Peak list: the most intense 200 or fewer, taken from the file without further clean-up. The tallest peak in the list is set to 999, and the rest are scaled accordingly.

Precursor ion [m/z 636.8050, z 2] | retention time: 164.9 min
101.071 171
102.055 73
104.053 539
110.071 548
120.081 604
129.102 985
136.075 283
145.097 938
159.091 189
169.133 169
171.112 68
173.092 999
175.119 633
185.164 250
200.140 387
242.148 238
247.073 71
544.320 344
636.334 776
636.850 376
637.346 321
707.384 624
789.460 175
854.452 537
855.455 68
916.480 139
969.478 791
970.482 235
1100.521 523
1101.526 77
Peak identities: 104.053 (Imm-M) | 120.081 (Imm-F) | 136.075 (Imm-Y) | 145.097 (a(2)) | 173.092 (b(2)) | 175.119 (y(1)) | 247.073 (internal-MD) | 544.320 (y(5)) | 707.384 (y(6)) | 854.452 (y(7)) | 855.455 (y(7) isotope) | 969.478 (y(8)) | 970.482 (y(8) isotope) | 1100.521 (y(9)) | 1101.526 (y(9) isotope)
Rank 1: TAMDFYNAIAR, 0.99
Molecular formula: C56H85N15O17S; Mass error: -1.1 ppm; Intensity explained: 60%; Cleavages seen: 6 of 10; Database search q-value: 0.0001; Protein's organism: Pseudomonas putida; Observed mass: 1271.595 Da; Residues the ladder does not order: T1-A2, N7-A10

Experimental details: The sample originates from Pseudomonas putida KT2440. Cleaved with trypsin. Acquisition instrument: LTQ Orbitrap XL.